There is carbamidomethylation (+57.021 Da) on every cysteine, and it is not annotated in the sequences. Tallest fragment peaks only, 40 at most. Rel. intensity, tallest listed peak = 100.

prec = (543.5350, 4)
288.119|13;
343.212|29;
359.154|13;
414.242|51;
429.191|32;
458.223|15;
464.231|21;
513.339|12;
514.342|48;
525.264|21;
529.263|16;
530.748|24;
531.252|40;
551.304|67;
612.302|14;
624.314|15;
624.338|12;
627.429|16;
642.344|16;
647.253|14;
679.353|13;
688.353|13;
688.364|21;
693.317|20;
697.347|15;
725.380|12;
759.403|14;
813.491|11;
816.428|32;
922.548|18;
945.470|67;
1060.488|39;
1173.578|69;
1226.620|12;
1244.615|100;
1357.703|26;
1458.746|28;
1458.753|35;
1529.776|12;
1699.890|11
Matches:
* IATGEAVATLAIDEGAHHAPAR (0.99)
Calculated mass: 2170.1131 Da | Share of listed intensity explained: 67% | Backbone bonds with an ion: 14 of 21 | Protein match: Acyl-CoA dehydrogenase, short-chain specific (CCNA_02129, A0A0H3C889) | Species: Caulobacter vibrioides | Precursor neutral mass: 2170.111 Da
Peak identities: {"288.119": "int. TGE", "343.212": "y3", "359.154": "int. ATGE", "414.242": "y4", "464.231": "y9-H2O++", "525.264": "b6-H2O", "530.748": "y10++", "551.304": "y5", "624.338": "b7-H2O", "642.344": "b7", "679.353": "y13++", "688.364": "y6", "759.403": "y7", "816.428": "y8", "945.470": "y9", "1060.488": "y10", "1173.578": "y11", "1226.620": "y12-H2O", "1244.615": "y12", "1357.703": "y13", "1458.746": "y14", "1529.776": "y15", "1699.890": "y17"}

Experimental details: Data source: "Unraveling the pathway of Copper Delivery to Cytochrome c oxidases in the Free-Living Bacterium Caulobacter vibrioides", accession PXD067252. The sample derives from Caulobacter vibrioides NA1000. Sample details: strain: NA1000; material: whole cells. Digestion protease: trypsin. Mass spectrometer used: timsTOF Pro.